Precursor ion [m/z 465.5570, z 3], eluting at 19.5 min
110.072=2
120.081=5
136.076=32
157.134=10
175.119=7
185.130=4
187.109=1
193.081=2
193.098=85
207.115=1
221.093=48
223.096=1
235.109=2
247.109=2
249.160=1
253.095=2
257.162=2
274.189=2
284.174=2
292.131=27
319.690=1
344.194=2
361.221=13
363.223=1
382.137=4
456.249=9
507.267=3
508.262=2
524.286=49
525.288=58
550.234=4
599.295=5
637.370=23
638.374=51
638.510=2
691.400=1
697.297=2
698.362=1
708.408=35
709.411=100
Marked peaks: 284.174 y2, 207.115 y3++, 599.295 y4, 698.362 y5, 507.267 y8++, 253.095 b2, 382.137 b3, 550.234 b5, 697.297 b6, 110.072 imm H, 120.081 imm F
Peptide candidates:
- DHEPAFVWEHK (90%)
PTMs: none; Share of listed intensity explained: 5%; Backbone bonds with an ion: 7 of 10; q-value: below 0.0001; Protein match: Sulphite reductase, subunit A (DEACI_4025, A0A8S0WIA2); Location: 186-196; Organism: Acididesulfobacillus acetoxydans; Observed mass: 1393.649 Da
Likely also present: GYALYSVR/2 at m/z 464.75, with 175.119 y1, 221.093 b2, 274.189 y2, 292.131 b3, 361.221 y3, 524.286 y4, 637.370 y5, 708.408 y6

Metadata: Organism: Acididesulfobacillus acetoxydans. Sample conditions: strain: DSM 29876; material: cells; medium: anoxic basal medium with glycerol and yeast extract; time: mid-exponential phase; treatment: nitrate as electron acceptor (20 mM nitrate). Proteolysis: trypsin. The mass spectrometer used was Orbitrap Exploris 480, with HCD as the fragmentation method.